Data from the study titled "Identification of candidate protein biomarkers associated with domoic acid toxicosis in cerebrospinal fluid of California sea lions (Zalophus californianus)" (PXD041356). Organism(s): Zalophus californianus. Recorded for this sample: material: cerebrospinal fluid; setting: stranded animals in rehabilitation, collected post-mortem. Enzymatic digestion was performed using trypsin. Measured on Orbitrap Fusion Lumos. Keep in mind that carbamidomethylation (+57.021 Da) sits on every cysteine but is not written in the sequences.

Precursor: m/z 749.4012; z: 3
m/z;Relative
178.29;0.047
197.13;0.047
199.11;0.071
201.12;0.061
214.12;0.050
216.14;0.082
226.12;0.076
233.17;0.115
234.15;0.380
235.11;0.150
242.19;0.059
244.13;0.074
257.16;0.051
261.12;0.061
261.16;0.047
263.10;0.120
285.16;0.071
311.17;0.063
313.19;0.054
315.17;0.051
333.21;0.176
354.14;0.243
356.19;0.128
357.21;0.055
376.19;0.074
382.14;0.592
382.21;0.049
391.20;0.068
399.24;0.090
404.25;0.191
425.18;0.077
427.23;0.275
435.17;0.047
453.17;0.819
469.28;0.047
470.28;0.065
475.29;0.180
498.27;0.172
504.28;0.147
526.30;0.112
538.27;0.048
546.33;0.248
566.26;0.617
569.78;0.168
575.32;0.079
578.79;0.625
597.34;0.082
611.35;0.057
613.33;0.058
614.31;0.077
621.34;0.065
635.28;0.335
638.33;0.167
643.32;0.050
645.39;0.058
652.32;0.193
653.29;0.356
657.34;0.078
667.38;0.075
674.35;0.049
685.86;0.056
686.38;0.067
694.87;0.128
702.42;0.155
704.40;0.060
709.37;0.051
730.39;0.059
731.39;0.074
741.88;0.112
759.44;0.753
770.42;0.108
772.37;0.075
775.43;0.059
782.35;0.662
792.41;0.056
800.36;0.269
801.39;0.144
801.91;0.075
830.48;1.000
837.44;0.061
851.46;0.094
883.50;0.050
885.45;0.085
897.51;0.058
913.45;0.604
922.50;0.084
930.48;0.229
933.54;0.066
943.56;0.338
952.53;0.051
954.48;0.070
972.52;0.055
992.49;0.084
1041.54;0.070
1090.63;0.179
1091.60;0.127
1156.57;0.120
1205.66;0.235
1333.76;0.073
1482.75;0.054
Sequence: (ac)-SDHALSFLKDFLAGGVAAAVSK
Probability: 0.99
PTMs: acetylation on the N-terminus
Calculated mass: 2245.1743 Da
Intensity explained: 72%
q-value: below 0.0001
Organism: Zalophus californianus
Precursor neutral mass: 2245.182 Da
Annotated peaks: 830.48: y10; 453.17: b4; 759.44: y9; 782.35: b7-H2O; 578.79: b10 2+; 566.26: b5; 913.45: b8; 382.14: b3; 234.15: y2; 653.29: b6; 943.56: y11; 635.28: b6-H2O; 800.36: b7; 546.33: y6; 354.14: a3; 1205.66: y13; 652.32: b11 2+; 404.25: y4; 475.29: y5; 1090.63: y12; 333.21: y3; 569.78: b10-H2O 2+; 702.42: y8; 235.11: SF internal; 504.28: FLKD internal; 263.10: DF internal; 1156.57: b10; 233.17: FL-CO internal; 885.45: a8; 216.14: y2-H2O; 425.18: a4; 772.37: a7; 667.38: y14 2+; 244.13: KD internal; 376.19: DFL internal; 1333.76: y14; 285.16: AGGV internal; 1041.54: b9; 391.20: KDF internal; 201.12: LS internal; 242.19: LK internal; 897.51: y18 2+; 645.39: y7; 792.41: b15-H2O 2+; 313.19: VAAA internal; 214.12: GGV internal; 261.16: FL internal; 435.17: b4-H2O
Probably co-isolated: HIADLAGNAEVILPVPAFNVINGGSHAGNK [z=4] - 621.34: b6; 954.48: y10; 992.49: b10; 1482.75: y15